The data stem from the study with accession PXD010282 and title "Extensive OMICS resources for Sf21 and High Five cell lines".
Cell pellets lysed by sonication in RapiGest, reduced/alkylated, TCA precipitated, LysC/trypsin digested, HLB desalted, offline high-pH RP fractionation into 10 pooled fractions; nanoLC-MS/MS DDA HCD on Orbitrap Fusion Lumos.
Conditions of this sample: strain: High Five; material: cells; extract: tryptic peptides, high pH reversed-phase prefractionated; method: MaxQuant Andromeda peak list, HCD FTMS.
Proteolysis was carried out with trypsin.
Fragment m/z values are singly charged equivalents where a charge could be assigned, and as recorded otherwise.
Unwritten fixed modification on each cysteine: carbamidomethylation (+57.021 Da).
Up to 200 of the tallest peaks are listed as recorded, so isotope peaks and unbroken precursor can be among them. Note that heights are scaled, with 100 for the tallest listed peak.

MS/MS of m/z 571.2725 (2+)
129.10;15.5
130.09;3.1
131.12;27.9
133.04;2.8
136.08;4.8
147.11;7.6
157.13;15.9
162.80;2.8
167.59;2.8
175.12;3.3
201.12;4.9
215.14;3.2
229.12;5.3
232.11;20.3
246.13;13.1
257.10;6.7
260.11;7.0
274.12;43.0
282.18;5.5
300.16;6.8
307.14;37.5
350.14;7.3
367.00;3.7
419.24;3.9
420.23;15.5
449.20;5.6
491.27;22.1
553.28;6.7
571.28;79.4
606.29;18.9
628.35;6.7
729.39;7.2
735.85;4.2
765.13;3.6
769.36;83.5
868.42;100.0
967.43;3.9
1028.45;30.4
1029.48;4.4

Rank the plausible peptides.
LCVYDALCK
Probability: 0.99

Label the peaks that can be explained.
129.10 = y1-H2O, 130.09 = y1-NH3, 133.04 = imm. C(cam), 136.08 = imm. Y, 147.11 = y1, 232.11 = int CV-CO, 246.13 = a2, 260.11 = int CV, 274.12 = b2, 300.16 = int DAL, 307.14 = y2, 350.14 = int YDA, 420.23 = y3, 449.20 = int VYDA, 491.27 = y4, 606.29 = y5, 769.36 = y6, 868.42 = y7, 1028.45 = y8

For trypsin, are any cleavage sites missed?
Zero missed sites.